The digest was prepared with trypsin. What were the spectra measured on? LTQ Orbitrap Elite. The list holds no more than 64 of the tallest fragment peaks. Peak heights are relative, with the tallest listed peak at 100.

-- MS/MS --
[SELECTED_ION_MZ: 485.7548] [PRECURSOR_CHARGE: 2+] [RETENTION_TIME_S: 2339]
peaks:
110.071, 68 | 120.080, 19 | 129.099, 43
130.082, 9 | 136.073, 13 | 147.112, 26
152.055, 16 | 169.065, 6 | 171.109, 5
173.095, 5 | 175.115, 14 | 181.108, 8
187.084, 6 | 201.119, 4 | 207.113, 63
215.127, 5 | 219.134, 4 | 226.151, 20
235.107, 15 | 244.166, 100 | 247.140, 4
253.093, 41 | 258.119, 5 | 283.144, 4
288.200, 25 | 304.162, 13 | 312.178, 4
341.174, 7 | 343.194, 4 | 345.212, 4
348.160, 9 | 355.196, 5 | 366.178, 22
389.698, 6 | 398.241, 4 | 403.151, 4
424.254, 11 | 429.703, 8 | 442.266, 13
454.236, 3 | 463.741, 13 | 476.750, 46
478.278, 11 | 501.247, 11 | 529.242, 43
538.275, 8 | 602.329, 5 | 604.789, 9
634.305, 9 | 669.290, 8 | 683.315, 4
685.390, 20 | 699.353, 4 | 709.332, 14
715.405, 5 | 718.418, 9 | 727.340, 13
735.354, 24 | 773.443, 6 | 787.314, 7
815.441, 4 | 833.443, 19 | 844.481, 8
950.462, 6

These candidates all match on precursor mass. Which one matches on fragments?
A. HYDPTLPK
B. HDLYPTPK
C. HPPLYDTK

B fits best.

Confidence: high
Annotated peaks:
- imm H, 110.071
- y1, 147.112
- y2, 244.166
- b2, 253.093
- y3, 345.212
- b3, 366.178
- y4-H2O, 424.254
- y4, 442.266
- precursor-H2O++, 476.750
- a4, 501.247
- b4, 529.242
- b6-H2O, 709.332
- y6, 718.418
- b6, 727.340
- y7, 833.443